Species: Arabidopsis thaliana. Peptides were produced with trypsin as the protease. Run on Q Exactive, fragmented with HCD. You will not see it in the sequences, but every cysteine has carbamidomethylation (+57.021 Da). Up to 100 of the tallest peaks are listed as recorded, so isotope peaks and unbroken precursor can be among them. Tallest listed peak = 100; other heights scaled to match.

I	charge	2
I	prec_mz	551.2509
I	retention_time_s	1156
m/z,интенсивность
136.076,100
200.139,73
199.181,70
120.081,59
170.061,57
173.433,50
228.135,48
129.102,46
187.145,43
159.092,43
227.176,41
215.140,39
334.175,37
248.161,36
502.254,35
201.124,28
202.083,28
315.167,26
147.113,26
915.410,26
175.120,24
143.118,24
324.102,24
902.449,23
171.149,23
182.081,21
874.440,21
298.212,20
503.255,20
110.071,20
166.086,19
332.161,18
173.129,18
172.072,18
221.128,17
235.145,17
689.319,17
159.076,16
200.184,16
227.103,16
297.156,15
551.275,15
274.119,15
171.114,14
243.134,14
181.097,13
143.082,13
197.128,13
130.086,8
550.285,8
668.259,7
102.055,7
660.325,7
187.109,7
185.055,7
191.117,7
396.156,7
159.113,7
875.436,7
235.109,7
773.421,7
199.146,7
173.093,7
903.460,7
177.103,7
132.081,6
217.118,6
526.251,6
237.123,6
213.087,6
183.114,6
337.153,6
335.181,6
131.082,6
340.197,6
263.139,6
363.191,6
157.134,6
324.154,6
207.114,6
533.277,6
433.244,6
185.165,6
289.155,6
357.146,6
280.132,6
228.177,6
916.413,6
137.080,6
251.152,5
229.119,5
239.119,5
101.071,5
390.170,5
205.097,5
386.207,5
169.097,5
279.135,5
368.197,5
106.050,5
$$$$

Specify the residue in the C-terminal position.
K = lysine.

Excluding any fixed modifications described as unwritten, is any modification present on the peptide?
Nope.

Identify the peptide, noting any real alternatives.
* WPEYYDTK (99%)

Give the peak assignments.
136.076 → imm(Y)
129.102 → y1-H2O
159.092 → imm(W)
248.161 → y2
147.113 → y1
915.410 → y7
689.319 → y5
130.086 → y1-NH3
102.055 → imm(E)
526.251 → y4
363.191 → y3
916.413 → y7+i
137.080 → imm(Y)+i